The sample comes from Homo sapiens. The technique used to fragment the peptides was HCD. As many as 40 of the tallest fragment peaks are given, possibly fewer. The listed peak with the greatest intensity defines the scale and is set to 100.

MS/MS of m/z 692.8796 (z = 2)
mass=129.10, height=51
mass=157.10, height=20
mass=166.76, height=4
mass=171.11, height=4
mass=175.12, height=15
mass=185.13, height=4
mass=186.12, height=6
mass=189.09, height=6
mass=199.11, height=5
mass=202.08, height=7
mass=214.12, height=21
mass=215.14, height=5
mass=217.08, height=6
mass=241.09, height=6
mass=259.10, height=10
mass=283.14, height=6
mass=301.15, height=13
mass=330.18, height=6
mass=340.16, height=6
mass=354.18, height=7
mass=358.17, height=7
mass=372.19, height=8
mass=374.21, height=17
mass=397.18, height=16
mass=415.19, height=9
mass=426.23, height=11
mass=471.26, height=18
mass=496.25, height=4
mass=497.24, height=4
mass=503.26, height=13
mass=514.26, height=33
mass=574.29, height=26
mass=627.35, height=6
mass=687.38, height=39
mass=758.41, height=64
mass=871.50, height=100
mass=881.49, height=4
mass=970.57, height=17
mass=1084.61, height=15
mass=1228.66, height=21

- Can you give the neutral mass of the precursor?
  Using (m/z − 1.00728) × 2, the mass is 1383.745 Da.

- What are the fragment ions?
  y1 +R at 175.12, y3 +AQ at 374.21, y4 +E at 503.26, y5 +A at 574.29, y6 +L at 687.38, y7 +A at 758.41, y8 +L at 871.50, y9 +V at 970.57, y10 +N at 1084.61, y12 +GS at 1228.66, b1 +[Carbamyl]-I at 157.10, b2 +G at 214.12, b3 +S at 301.15, b4 +N at 415.19, b5 +V at 514.26, b6 +L at 627.35, b3-H2O at 283.14, b4-H2O at 397.18, b5-H2O at 496.25, b5-NH3 at 497.24, a1 at 129.10, a2 at 186.12, internal LA at 185.13, internal SN at 202.08, internal GSN-H2O at 241.09, internal GSN at 259.10, internal GSNV at 358.17

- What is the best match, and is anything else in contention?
  [Carbamyl]-IGSNVLALAEAQR - firm

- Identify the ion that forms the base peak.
  At m/z 871.50 the ion is y8, which denotes the last 8 residues (LALAEAQR), charge 1+.